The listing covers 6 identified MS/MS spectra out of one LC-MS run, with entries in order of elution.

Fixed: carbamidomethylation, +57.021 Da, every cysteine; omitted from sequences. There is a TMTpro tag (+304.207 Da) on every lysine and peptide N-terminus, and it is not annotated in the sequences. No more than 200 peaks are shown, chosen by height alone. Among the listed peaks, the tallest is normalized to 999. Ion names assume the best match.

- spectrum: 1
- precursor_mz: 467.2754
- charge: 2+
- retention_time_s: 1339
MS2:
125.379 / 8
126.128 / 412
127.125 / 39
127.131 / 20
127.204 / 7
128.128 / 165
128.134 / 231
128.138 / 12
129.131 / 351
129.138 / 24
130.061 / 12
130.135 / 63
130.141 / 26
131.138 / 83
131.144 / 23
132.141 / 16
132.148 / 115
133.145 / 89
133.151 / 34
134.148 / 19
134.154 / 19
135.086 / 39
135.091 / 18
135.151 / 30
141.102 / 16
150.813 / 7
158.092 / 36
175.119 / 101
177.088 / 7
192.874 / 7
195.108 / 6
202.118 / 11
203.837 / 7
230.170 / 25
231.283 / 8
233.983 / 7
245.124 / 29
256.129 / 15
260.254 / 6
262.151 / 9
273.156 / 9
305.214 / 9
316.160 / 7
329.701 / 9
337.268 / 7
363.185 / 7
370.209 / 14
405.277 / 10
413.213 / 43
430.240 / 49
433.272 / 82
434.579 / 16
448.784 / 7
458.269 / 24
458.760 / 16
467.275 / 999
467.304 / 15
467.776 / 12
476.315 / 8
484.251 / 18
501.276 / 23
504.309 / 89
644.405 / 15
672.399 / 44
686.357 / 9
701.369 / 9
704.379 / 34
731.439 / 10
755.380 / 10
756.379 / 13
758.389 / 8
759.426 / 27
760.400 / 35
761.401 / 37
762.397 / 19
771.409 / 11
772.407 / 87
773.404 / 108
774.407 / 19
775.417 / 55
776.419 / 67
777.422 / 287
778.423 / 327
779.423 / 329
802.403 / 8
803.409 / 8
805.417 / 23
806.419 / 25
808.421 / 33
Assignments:
175.12 → y1 +R
262.15 → y2 +S
430.24 → y4 +PA
501.28 → y5 +A
433.27 → b2 +AG
504.31 → b3 +A
672.40 → b5 +PA
759.43 → b6 +S
158.09 → y1-NH3
245.12 → y2-NH3
316.16 → y3-NH3
413.21 → y4-NH3
484.25 → y5-NH3
405.28 → a2
476.32 → a3
644.41 → a5
731.44 → a6
458.27 → precursor-H2O(2+)
458.76 → precursor-NH3(2+)
467.28 → precursor(2+)
256.13 → internal PAS
305.21 → intact tag
126.13 → tag reporter
127.13 → tag reporter
127.13 → tag reporter
128.13 → tag reporter
128.13 → tag reporter
128.14 → tag reporter
129.13 → tag reporter
129.14 → tag reporter
130.14 → tag reporter
130.14 → tag reporter
131.14 → tag reporter
131.14 → tag reporter
132.14 → tag reporter
132.15 → tag reporter
133.15 → tag reporter
133.15 → tag reporter
134.15 → tag reporter
134.15 → tag reporter
135.15 → tag reporter
467.78 → precursor(2+) 13C
ID: AGAPASR
ID confidence: 85%
Competing matches: n/a
Error: -0.2 ppm; Explained intensity: 65%

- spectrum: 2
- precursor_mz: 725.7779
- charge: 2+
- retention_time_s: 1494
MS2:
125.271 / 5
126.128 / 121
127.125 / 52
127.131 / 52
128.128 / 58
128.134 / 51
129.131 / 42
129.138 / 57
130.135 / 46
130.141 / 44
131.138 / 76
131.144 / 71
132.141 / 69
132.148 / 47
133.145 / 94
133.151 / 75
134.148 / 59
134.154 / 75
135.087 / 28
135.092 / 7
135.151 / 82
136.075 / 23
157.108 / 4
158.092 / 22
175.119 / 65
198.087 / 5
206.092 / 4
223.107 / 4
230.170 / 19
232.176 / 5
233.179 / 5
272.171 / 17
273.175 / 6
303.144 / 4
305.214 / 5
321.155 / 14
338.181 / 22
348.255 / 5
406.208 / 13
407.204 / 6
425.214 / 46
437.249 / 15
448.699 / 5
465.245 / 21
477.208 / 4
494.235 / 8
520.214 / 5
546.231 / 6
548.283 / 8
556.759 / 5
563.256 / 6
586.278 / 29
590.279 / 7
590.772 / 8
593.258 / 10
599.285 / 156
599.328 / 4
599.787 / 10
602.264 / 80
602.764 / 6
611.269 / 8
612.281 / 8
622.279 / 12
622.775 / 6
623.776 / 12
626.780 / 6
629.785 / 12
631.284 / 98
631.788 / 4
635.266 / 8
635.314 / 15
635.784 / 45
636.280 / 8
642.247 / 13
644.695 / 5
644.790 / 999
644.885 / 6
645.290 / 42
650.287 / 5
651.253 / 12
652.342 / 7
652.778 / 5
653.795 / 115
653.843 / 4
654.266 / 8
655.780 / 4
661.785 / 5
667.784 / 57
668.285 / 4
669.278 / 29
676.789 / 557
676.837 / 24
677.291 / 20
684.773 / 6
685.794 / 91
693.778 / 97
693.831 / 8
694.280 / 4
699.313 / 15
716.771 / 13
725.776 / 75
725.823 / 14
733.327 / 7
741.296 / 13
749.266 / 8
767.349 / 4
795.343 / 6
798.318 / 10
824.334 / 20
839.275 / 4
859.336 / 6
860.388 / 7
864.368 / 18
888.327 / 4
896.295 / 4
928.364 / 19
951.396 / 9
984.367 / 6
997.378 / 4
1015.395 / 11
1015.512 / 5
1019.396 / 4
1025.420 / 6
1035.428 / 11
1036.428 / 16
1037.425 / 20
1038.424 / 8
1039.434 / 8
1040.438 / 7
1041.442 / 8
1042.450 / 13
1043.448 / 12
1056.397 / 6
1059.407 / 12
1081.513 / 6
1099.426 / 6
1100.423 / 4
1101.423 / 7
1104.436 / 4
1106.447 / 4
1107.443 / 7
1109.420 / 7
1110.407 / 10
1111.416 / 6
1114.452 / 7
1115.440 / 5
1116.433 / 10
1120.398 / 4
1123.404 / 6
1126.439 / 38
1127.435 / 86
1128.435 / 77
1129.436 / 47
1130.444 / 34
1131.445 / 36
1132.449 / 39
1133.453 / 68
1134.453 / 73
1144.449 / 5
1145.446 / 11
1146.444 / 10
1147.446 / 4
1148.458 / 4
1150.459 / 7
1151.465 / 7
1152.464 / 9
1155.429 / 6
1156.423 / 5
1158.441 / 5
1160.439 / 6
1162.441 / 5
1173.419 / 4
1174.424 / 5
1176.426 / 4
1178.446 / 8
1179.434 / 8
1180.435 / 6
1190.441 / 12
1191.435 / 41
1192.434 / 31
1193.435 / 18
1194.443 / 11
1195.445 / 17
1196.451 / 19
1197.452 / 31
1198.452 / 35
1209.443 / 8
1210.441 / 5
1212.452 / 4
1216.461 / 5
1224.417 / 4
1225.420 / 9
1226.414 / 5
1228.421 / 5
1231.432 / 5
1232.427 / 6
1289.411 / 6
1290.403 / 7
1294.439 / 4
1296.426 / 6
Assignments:
175.12 → y1 +R
338.18 → y2 +Y
425.21 → y3 +S
839.28 → y6 +SCS(ph)
465.25 → b1 +C
612.28 → b2 +M(ox)
699.31 → b3 +S
859.34 → b4 +C
157.11 → y1-H2O
158.09 → y1-NH3
321.16 → y2-NH3
407.20 → y3-H2O
494.24 → y4-H3PO4
654.27 → y5-H3PO4
741.30 → y6-H3PO4
888.33 → y7-H3PO4
548.28 → b2-CH4SO
635.31 → b3-CH4SO
795.34 → b4-CH4SO
928.36 → b5-H3PO4
1015.40 → b6-H3PO4
437.25 → a1
676.79 → precursor-H3PO4(2+)
693.78 → precursor-CH4SO(2+)
716.77 → precursor-H2O(2+)
725.78 → precursor(2+)
136.08 → Imm-Y
305.21 → intact tag
126.13 → tag reporter
127.13 → tag reporter
127.13 → tag reporter
128.13 → tag reporter
128.13 → tag reporter
129.13 → tag reporter
129.14 → tag reporter
130.14 → tag reporter
130.14 → tag reporter
131.14 → tag reporter
131.14 → tag reporter
132.14 → tag reporter
132.15 → tag reporter
133.15 → tag reporter
133.15 → tag reporter
134.15 → tag reporter
134.15 → tag reporter
135.15 → tag reporter
677.29 → precursor-H3PO4(2+) 13C
694.28 → precursor-CH4SO(2+) 13C
ID: CM(ox)SCS(ph)SYR
ID confidence: 95%
Competing matches: n/a
Error: -0.0 ppm; Explained intensity: 41%

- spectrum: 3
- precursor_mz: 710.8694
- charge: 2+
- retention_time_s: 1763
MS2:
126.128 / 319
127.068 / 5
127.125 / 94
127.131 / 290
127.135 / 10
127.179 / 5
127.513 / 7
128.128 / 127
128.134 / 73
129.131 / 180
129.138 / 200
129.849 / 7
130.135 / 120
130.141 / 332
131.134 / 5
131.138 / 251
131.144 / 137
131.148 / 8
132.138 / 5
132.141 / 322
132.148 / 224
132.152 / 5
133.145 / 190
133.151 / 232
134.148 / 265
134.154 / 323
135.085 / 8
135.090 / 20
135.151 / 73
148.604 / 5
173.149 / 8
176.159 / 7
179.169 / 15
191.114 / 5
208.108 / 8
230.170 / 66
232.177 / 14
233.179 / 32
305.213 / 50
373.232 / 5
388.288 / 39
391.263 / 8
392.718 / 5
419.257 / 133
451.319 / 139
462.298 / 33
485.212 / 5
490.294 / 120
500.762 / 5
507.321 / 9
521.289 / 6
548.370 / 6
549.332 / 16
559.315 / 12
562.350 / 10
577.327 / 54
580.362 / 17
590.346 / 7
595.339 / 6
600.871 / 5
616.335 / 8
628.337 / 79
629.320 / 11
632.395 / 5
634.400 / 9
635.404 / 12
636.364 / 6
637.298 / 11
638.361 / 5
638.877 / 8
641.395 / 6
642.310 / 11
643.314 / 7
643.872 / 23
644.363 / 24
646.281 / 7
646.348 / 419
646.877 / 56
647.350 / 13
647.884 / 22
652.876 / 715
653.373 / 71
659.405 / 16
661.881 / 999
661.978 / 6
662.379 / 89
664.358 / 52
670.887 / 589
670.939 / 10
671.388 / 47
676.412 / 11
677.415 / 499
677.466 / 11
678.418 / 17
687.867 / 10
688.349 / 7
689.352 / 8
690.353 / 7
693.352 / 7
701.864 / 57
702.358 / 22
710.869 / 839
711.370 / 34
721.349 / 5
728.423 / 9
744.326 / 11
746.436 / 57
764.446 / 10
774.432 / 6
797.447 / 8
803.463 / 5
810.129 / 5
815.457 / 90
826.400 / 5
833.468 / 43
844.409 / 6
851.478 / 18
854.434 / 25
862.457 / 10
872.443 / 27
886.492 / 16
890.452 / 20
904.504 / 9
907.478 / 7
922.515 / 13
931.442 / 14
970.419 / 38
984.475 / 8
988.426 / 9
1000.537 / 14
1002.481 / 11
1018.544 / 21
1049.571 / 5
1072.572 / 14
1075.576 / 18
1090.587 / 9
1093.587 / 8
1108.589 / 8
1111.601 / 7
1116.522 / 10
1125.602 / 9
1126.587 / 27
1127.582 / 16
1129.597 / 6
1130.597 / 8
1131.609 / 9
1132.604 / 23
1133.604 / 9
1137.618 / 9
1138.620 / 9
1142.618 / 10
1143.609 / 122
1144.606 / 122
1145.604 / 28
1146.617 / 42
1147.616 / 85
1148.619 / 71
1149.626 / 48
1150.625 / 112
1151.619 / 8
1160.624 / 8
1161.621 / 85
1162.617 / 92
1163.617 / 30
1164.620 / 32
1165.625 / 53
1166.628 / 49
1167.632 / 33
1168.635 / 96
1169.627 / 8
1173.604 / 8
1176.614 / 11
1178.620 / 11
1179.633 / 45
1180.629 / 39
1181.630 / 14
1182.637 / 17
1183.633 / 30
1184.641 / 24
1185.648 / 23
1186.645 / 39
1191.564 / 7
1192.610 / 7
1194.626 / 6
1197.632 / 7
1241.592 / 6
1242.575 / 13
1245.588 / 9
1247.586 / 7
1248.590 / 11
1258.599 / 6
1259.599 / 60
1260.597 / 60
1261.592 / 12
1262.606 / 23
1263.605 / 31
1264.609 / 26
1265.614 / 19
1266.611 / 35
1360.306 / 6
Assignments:
451.32 → y1 +K
580.36 → y2 +E
677.42 → y3 +P
844.41 → y4 +S(ph)
931.44 → y5 +S
1002.48 → y6 +A
419.26 → b1 +N
490.29 → b2 +A
577.33 → b3 +S
744.33 → b4 +S(ph)
970.42 → b6 +PE
562.35 → y2-H2O
659.41 → y3-H2O
746.44 → y4-H3PO4
826.40 → y4-H2O
833.47 → y5-H3PO4
904.50 → y6-H3PO4
984.48 → y6-H2O
559.32 → b3-H2O
646.35 → b4-H3PO4
872.44 → b6-H3PO4
391.26 → a1
462.30 → a2
549.33 → a3
661.88 → precursor-H3PO4(2+)
701.86 → precursor-H2O(2+)
710.87 → precursor(2+)
305.21 → intact tag
126.13 → tag reporter
127.13 → tag reporter
127.13 → tag reporter
127.14 → tag reporter
128.13 → tag reporter
128.13 → tag reporter
129.13 → tag reporter
129.14 → tag reporter
130.14 → tag reporter
130.14 → tag reporter
131.13 → tag reporter
131.14 → tag reporter
131.14 → tag reporter
131.15 → tag reporter
132.14 → tag reporter
132.14 → tag reporter
132.15 → tag reporter
132.15 → tag reporter
133.15 → tag reporter
133.15 → tag reporter
134.15 → tag reporter
134.15 → tag reporter
135.15 → tag reporter
647.35 → b4-H3PO4 13C
662.38 → precursor-H3PO4(2+) 13C
678.42 → y3 13C
711.37 → precursor(2+) 13C
ID: NASS(ph)PEK
ID confidence: 99%
Competing matches: n/a
Error: -1.0 ppm; Explained intensity: 63%

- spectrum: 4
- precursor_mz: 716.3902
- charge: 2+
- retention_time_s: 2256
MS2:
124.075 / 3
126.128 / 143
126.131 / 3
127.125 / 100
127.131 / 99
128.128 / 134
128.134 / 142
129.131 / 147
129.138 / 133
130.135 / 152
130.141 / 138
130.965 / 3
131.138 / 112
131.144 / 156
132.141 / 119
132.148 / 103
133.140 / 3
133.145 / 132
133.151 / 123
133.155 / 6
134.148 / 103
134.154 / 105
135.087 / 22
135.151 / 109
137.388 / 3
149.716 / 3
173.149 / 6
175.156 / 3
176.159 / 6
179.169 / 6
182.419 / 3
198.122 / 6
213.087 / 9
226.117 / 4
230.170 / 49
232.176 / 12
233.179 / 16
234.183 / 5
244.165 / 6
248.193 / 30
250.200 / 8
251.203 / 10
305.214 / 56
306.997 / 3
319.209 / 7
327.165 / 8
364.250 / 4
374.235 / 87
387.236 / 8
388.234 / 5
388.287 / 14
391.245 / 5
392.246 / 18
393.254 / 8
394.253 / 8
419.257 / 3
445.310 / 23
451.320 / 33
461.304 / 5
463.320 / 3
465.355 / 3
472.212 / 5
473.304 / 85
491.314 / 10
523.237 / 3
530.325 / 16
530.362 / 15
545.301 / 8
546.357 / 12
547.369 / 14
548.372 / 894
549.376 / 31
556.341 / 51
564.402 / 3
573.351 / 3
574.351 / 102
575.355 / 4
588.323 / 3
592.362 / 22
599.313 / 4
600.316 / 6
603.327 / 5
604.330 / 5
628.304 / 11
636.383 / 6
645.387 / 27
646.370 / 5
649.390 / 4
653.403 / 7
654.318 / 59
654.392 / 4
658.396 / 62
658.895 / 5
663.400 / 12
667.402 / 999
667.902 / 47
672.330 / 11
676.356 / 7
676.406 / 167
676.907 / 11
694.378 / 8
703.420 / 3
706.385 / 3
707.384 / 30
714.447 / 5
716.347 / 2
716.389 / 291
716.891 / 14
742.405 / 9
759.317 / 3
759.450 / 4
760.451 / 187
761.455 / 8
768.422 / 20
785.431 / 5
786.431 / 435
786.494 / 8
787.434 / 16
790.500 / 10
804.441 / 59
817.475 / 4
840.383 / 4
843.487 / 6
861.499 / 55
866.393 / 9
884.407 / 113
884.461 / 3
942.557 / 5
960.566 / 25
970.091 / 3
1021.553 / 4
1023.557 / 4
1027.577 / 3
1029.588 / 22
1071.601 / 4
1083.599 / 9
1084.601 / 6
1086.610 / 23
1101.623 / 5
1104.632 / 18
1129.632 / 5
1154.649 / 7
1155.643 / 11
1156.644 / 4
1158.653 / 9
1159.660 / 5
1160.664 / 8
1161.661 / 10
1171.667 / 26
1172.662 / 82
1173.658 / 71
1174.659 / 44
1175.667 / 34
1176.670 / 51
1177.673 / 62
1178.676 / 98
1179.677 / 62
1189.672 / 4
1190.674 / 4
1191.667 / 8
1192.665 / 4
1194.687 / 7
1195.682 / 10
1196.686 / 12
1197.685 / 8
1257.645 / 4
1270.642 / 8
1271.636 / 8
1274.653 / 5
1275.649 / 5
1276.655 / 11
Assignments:
451.32 → y1 +K
548.37 → y2 +P
663.40 → y3 +D
760.45 → y4 +P
861.50 → y5 +T
960.57 → y6 +V
472.21 → b1 +S(ph)
672.33 → b3 +VT
884.41 → b5 +PD
530.36 → y2-H2O
645.39 → y3-H2O
646.37 → y3-NH3
843.49 → y5-H2O
942.56 → y6-H2O
473.30 → b2-H3PO4
574.35 → b3-H3PO4
654.32 → b3-H2O
786.43 → b5-H3PO4
866.39 → b5-H2O
667.40 → precursor-H3PO4(2+)
707.38 → precursor-H2O(2+)
716.39 → precursor(2+)
213.09 → internal PD
305.21 → intact tag
126.13 → tag reporter
126.13 → tag reporter
127.13 → tag reporter
127.13 → tag reporter
128.13 → tag reporter
128.13 → tag reporter
129.13 → tag reporter
129.14 → tag reporter
130.14 → tag reporter
130.14 → tag reporter
131.14 → tag reporter
131.14 → tag reporter
132.14 → tag reporter
132.15 → tag reporter
133.14 → tag reporter
133.15 → tag reporter
133.15 → tag reporter
133.16 → tag reporter
134.15 → tag reporter
134.15 → tag reporter
135.15 → tag reporter
549.38 → y2 13C
575.36 → b3-H3PO4 13C
667.90 → precursor-H3PO4(2+) 13C
716.89 → precursor(2+) 13C
761.46 → y4 13C
787.43 → b5-H3PO4 13C
ID: S(ph)VTPDPK
ID confidence: 95%
Competing matches: n/a
Error: -0.6 ppm; Explained intensity: 76%

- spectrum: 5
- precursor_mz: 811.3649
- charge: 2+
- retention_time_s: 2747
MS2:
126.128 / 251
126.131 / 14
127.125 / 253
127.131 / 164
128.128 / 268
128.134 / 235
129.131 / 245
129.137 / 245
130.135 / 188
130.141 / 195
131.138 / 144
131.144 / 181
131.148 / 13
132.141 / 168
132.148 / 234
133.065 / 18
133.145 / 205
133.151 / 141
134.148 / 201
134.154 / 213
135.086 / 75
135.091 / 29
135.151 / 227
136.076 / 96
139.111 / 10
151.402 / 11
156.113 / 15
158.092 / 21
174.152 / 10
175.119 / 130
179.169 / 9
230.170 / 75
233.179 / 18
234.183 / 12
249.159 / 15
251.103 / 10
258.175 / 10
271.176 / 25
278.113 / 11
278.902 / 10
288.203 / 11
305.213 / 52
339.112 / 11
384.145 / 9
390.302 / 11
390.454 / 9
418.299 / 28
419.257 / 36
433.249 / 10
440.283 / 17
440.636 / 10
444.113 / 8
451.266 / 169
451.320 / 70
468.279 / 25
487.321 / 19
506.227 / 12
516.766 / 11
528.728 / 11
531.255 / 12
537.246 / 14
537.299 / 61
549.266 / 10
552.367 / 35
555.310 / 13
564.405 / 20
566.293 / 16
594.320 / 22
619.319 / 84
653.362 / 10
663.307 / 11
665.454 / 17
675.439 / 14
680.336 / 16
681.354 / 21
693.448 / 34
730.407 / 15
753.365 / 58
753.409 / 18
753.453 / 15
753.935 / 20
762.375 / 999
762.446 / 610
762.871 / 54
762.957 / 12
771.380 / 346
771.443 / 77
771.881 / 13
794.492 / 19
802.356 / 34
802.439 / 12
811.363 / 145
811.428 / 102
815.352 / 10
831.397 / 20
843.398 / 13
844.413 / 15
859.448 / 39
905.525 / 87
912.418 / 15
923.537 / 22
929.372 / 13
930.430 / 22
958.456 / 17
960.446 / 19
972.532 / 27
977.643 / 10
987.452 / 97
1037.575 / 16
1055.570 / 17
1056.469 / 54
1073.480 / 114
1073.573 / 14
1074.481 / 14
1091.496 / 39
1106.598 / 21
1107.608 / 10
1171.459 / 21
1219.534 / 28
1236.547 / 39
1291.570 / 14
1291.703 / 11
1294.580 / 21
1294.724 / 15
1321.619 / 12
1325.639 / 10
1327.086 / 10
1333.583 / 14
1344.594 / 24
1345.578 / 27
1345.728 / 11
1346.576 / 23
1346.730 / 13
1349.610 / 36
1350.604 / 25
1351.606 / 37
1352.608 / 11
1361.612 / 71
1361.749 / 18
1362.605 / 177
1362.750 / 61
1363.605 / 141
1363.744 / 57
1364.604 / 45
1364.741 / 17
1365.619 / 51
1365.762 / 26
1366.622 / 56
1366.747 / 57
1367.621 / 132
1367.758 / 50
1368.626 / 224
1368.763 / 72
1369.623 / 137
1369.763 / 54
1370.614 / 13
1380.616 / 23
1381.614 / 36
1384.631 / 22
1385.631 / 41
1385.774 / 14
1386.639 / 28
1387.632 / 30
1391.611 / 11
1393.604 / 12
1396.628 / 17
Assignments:
175.12 → y1 +R
288.20 → y2 +L
451.27 → y3 +Y
566.29 → y4 +D
680.34 → y5 +N
843.40 → y6 +Y
930.43 → y7 +S
987.45 → y8 +G
468.28 → b1 +Y
1171.46 → b7
158.09 → y1-NH3
271.18 → y2-NH3
549.27 → y4-NH3
663.31 → y5-NH3
912.42 → y7-H2O
1056.47 → y9-H3PO4
537.30 → b2-H3PO4
594.32 → b3-H3PO4
681.35 → b4-H3PO4
844.41 → b5-H3PO4
958.46 → b6-H3PO4
1073.48 → b7-H3PO4
1236.55 → b8-H3PO4
440.28 → a1
762.38 → precursor-H3PO4(2+)
802.36 → precursor-H2O(2+)
811.36 → precursor(2+)
506.23 → internal NDYL
136.08 → Imm-Y
305.21 → intact tag
126.13 → tag reporter
126.13 → tag reporter
127.13 → tag reporter
127.13 → tag reporter
128.13 → tag reporter
128.13 → tag reporter
129.13 → tag reporter
129.14 → tag reporter
130.14 → tag reporter
130.14 → tag reporter
131.14 → tag reporter
131.14 → tag reporter
131.15 → tag reporter
132.14 → tag reporter
132.15 → tag reporter
133.15 → tag reporter
133.15 → tag reporter
134.15 → tag reporter
134.15 → tag reporter
135.15 → tag reporter
762.87 → precursor-H3PO4(2+) 13C
1074.48 → b7-H3PO4 13C
ID: YS(ph)GSYNDYLR
ID confidence: 95%
Competing matches: n/a
Error: +0.4 ppm; Explained intensity: 58%

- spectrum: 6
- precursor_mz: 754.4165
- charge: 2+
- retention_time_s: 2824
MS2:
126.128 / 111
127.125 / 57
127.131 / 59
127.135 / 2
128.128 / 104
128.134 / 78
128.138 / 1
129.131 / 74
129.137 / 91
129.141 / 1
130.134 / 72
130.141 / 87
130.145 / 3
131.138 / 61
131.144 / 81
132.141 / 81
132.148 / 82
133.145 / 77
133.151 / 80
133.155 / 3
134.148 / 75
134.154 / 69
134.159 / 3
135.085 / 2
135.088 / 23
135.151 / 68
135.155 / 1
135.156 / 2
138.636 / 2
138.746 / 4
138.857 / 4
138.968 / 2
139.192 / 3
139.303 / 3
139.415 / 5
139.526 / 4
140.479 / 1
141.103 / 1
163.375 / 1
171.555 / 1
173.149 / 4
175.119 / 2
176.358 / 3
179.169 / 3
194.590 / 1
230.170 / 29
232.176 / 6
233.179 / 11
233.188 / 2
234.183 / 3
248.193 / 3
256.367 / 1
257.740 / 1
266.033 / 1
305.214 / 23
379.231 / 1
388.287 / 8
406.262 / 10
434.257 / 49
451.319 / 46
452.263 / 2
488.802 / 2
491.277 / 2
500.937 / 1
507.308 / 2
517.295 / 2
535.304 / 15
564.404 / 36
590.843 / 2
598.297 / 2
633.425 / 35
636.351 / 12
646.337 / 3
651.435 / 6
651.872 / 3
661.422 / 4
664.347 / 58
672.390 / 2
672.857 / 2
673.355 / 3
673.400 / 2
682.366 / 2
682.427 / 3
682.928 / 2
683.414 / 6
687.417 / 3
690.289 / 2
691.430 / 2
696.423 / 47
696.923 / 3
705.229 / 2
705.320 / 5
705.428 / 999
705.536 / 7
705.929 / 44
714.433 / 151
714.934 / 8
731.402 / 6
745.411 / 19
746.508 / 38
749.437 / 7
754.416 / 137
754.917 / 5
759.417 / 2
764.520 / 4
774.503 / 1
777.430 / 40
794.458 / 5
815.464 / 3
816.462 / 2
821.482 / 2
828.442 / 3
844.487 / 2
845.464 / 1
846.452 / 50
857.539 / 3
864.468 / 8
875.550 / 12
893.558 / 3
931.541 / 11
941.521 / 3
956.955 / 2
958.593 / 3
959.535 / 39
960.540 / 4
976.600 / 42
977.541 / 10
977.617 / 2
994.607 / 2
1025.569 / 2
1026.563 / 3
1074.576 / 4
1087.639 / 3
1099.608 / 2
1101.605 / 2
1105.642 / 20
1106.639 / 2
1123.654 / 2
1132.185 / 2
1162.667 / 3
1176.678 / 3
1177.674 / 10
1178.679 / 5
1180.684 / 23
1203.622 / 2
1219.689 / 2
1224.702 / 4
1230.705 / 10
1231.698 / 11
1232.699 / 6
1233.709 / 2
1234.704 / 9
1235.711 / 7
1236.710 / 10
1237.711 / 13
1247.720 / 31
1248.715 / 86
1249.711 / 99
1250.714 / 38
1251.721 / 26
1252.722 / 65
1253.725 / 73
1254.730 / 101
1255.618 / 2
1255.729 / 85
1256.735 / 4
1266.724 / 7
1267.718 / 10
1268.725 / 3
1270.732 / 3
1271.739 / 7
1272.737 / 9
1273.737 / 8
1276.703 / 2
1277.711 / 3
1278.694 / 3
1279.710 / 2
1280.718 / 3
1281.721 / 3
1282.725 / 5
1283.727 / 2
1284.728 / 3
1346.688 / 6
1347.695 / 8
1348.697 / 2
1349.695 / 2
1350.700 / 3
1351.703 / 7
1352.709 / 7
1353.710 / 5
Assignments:
451.32 → y1 +K
564.40 → y2 +L
731.40 → y3 +S(ph)
844.49 → y4 +I
1074.58 → y6 +TE
434.26 → b1 +E
535.30 → b2 +T
664.35 → b3 +E
777.43 → b4 +I
633.43 → y3-H3PO4
746.51 → y4-H3PO4
875.55 → y5-H3PO4
976.60 → y6-H3PO4
488.80 → y6-H3PO4(2+)
517.30 → b2-H2O
646.34 → b3-H2O
759.42 → b4-H2O
846.45 → b5-H3PO4
959.54 → b6-H3PO4
406.26 → a1
507.31 → a2
636.35 → a3
749.44 → a4
705.43 → precursor-H3PO4(2+)
745.41 → precursor-H2O(2+)
754.42 → precursor(2+)
305.21 → intact tag
126.13 → tag reporter
127.13 → tag reporter
127.13 → tag reporter
127.14 → tag reporter
128.13 → tag reporter
128.13 → tag reporter
128.14 → tag reporter
129.13 → tag reporter
129.14 → tag reporter
129.14 → tag reporter
130.13 → tag reporter
130.14 → tag reporter
130.15 → tag reporter
131.14 → tag reporter
131.14 → tag reporter
132.14 → tag reporter
132.15 → tag reporter
133.15 → tag reporter
133.15 → tag reporter
133.16 → tag reporter
134.15 → tag reporter
134.15 → tag reporter
134.16 → tag reporter
135.15 → tag reporter
135.16 → tag reporter
135.16 → tag reporter
705.93 → precursor-H3PO4(2+) 13C
754.92 → precursor(2+) 13C
960.54 → b6-H3PO4 13C
ID: ETEIS(ph)LK
ID confidence: 95%
Competing matches: n/a
Error: -0.5 ppm; Explained intensity: 70%

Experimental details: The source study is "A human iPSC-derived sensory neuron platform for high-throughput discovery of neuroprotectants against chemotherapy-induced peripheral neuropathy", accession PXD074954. The sample was prepared from Homo sapiens. Recorded for this sample: run type: fraction series; extract: Fe-NTA phosphopeptide enrichment; fraction: 14. Digestion was done with trypsin. Spectra were acquired by HCD fragmentation; the instrument was Orbitrap Ascend.